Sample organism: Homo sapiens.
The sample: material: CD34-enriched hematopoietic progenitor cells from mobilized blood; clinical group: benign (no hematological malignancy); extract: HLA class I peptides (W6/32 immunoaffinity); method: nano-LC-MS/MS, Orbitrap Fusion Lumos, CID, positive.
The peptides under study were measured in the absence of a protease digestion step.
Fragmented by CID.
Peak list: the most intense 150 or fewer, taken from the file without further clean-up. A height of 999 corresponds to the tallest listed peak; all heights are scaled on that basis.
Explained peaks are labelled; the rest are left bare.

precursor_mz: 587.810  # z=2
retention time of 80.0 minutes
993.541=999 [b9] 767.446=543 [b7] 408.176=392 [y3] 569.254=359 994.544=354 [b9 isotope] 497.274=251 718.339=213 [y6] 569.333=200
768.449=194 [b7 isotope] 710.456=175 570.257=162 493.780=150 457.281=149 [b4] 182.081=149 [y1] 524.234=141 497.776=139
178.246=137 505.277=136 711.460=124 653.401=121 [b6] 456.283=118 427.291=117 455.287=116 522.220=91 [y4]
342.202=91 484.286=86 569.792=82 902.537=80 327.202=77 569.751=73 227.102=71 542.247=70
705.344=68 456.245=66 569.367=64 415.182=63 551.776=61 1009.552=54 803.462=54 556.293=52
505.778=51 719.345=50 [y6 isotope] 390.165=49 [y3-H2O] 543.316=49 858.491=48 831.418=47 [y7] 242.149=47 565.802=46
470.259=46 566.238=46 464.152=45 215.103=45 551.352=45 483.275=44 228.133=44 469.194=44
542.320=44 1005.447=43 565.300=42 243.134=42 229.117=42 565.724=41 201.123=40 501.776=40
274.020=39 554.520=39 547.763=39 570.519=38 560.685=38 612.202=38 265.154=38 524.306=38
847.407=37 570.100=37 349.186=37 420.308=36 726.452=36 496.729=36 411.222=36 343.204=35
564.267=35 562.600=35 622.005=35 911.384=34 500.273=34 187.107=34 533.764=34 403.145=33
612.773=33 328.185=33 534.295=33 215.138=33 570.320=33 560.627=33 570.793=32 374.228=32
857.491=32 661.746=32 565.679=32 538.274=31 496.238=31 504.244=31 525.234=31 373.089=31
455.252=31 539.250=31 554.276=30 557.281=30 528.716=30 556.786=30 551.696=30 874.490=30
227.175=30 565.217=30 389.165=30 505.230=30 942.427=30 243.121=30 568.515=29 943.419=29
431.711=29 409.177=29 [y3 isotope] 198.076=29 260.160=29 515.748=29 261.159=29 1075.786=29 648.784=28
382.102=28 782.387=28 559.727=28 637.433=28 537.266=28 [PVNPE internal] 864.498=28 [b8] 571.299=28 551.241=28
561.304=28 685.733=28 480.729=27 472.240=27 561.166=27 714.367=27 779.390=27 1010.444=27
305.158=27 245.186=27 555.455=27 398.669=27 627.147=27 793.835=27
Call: VPFLPVNPEY (99%)
PTMs: none
Formula: C58H83N11O15
Calculated mass: 1173.6070 Da
Bonds covered: 6 of 9
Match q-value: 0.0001
Neutral mass: 1173.605 Da
Residues the ladder does not order: V1-F3, P5-V6